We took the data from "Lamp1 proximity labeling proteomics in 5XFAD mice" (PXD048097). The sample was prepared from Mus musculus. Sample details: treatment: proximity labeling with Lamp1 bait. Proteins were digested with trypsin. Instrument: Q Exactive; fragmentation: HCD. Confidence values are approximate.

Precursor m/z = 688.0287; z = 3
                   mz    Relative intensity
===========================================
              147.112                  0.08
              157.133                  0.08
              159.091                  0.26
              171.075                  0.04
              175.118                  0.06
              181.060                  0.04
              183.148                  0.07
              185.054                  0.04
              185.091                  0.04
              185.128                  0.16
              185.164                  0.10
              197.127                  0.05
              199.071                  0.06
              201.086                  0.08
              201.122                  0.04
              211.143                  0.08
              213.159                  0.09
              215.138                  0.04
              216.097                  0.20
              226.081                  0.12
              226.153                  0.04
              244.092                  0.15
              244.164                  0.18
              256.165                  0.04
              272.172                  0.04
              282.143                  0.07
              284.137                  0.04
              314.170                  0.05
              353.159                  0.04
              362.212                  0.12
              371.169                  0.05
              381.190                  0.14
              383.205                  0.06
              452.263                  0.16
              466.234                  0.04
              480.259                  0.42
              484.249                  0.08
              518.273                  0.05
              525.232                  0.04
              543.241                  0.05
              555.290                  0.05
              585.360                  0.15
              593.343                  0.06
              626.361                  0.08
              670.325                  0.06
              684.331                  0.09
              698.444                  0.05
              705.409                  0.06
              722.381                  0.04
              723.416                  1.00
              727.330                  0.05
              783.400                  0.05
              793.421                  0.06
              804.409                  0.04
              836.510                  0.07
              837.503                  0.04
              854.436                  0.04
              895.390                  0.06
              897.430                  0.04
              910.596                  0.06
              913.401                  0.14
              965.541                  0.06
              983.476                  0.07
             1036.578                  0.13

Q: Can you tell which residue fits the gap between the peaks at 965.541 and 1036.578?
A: Observed 71.037, residue mass 71.037, matched to alanine (A).

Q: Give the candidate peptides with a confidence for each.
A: NEPTTPSWLAEIPPWVPK [99%]

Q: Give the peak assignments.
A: 147.112: y1+; 244.164: y2+; 626.361: y5+; 723.416: y6+; 362.212: y6++; 965.541: y8+; 1036.578: y9+; 244.092: b2+; 543.241: b5+; 727.330: b7+; 913.401: b8+; 226.153: y2-H2O+; 226.081: b2-H2O+; 525.232: b5-H2O+; 895.390: b8-H2O+; 216.097: a2+; 157.133: int LA-CO; 183.148: int IP-CO; 185.091: int PS; 185.128: int LA; 197.127: int VP; 201.086: int AE; 211.143: int IP; 284.137: int PW; 314.170: int LAE; 353.159: int PSW-H2O; 371.169: int PSW; 381.190: int PPW; 383.205: int PWV; 480.259: int PPWV; 555.290: int PSWLA; 684.331: int PSWLAE; 159.091: immonium W

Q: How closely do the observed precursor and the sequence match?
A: The theoretical m/z is 688.0263, which gives an error of +3.5 ppm.

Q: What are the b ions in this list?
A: b2, b5, b7 and b8.

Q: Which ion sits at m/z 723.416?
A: The signal at m/z 723.416 corresponds to y6+, namely the last 6 residues (PPWVPK), charge 1+.

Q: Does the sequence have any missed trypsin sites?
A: None present.